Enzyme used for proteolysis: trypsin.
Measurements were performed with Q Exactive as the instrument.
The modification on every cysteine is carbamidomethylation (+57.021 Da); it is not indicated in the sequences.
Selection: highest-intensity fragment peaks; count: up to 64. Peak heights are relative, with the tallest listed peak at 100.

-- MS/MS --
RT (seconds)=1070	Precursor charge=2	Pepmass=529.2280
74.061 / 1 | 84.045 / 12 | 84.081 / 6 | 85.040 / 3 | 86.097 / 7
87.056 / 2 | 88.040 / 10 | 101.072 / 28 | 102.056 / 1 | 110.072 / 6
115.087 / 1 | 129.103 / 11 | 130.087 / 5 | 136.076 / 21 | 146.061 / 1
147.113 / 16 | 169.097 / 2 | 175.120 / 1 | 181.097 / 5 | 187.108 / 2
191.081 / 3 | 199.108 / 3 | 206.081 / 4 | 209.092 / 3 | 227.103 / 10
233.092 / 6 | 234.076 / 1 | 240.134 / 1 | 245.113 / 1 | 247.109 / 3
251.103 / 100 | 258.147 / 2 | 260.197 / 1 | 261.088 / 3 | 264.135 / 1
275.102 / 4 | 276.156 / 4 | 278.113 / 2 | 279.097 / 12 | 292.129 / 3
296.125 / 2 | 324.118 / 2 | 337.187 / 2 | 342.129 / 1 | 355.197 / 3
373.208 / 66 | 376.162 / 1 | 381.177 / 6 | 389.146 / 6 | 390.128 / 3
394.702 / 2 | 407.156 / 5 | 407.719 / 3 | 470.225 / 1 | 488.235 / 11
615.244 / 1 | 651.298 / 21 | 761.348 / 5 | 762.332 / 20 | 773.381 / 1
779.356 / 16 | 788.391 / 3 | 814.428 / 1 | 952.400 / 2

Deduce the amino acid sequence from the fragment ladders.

Precursor neutral mass is 1056.441 Da (m/z 529.2280, charge state 2+).

For the y series, read from the C-terminus and start from water plus a proton (19.018):
y1 147.113: +128.095 = K
y2 276.156: +129.043 = E
y3 373.208: +97.052 = P
y4 488.235: +115.027 = D
y5 651.298: +163.063 = Y
y6 779.356: +128.058 = Q
How far from the last y ion to MH+? 278.09 = a gap that could be D + Y, or F + M, or M + M(+15.99)

b ions in order from the N-terminus, measured from a proton (1.007):
b2 279.097: +278.090 = a gap that could be D + Y, or F + M, or M + M(+15.99)
b3 407.156: +128.059 = Q

From these steps alone: <gap 278.090>QYDPEK.

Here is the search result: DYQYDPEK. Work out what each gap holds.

The gap of 278.090 is DY, calculated 278.090.
The peptide's calculated mass is 1056.440 Da.

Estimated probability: 0.99
Assignments:
251.103 → a2
373.208 → y3
101.072 → imm(Q)
651.298 → y5
136.076 → imm(Y)
762.332 → y6-NH3
779.356 → y6
147.113 → y1
84.045 → imm(E-H2O)
279.097 → b2
129.103 → y1-H2O
488.235 → y4
88.040 → a1
227.103 → internal PE
389.146 → b3-H2O
84.081 → imm(K-NH3)
381.177 → y6-H2O 2+
761.348 → y6-H2O
130.087 → y1-NH3
407.156 → b3
276.156 → y2
209.092 → internal PE-H2O
292.129 → internal YQ
390.128 → b3-NH3
355.197 → y3-H2O
261.088 → b2-H2O
199.108 → internal PE-CO
324.118 → internal DPE-H2O
258.147 → y2-H2O
470.225 → y4-H2O
102.056 → imm(E)
342.129 → internal DPE
264.135 → internal YQ-CO